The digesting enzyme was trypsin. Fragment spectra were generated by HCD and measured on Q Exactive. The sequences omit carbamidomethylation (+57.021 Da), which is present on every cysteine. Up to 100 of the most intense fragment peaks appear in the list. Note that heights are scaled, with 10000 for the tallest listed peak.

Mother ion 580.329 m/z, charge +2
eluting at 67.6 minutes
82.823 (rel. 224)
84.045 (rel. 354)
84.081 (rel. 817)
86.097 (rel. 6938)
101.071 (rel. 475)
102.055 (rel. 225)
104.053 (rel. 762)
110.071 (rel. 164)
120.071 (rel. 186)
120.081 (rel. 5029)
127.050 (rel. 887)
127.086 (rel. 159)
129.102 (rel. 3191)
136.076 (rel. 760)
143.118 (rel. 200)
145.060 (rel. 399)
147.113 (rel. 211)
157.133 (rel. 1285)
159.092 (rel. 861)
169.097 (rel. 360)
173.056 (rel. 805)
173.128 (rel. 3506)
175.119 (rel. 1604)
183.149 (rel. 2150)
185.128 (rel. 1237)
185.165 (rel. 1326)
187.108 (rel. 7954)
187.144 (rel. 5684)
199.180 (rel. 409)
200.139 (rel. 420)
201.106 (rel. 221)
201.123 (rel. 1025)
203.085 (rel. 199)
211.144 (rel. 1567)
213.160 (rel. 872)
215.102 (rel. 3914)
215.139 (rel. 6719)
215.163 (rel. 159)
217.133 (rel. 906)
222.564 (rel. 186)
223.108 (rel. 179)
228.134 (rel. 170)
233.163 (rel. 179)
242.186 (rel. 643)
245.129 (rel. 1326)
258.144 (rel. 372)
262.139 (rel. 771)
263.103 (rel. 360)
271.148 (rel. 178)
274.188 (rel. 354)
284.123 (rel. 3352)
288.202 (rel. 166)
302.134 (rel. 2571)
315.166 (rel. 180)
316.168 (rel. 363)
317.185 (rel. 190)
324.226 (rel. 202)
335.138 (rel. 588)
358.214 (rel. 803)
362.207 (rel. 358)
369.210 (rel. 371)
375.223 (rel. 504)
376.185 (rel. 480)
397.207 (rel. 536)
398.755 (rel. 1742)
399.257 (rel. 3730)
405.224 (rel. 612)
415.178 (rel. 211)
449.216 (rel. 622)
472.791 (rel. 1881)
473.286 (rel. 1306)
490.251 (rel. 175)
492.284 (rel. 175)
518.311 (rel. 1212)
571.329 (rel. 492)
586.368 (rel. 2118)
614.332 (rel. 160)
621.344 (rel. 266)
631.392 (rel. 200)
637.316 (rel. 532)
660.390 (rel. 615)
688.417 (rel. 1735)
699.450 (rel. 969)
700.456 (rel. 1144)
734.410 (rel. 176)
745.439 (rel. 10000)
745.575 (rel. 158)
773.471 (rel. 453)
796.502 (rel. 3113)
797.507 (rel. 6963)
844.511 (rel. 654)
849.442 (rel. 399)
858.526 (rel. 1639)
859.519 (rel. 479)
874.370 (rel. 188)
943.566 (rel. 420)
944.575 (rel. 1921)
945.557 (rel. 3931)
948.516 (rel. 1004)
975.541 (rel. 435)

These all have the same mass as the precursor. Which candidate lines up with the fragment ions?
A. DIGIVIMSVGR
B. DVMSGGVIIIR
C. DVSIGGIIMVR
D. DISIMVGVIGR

Select C (DVSIGGIIMVR). The matched b and y ions number 1 for A, 5 for B, 12 for C and 2 for D.

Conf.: very strong, 99%
Assigned peaks:
| m/z | ion |
|---|---|
| 175.119 | y1 |
| 274.188 | y2 |
| 405.224 | y3 |
| 518.311 | y4 |
| 631.392 | y5 |
| 688.417 | y6 |
| 745.439 | y7 |
| 858.526 | y8 |
| 945.557 | y9 |
| 473.286 | y9²⁺ |
| 215.102 | b2 |
| 302.134 | b3 |
| 284.123 | b3-H2O |
| 397.207 | b4-H2O |
| 187.108 | a2 |
| 571.329 | prec-H2O²⁺ |
| 228.134 | IGG internal |
| 258.144 | SIG internal |
| 315.166 | SIGG internal |
| 358.214 | IIM internal |
| 86.097 | imm L/I |
| 104.053 | imm M |
Probably co-isolated: TLFPIIANLR/2 at m/z 579.36, with b2 215.139, y2 288.202, b3 362.207, y5 586.368, y6 699.450, y7 796.502, y8 943.566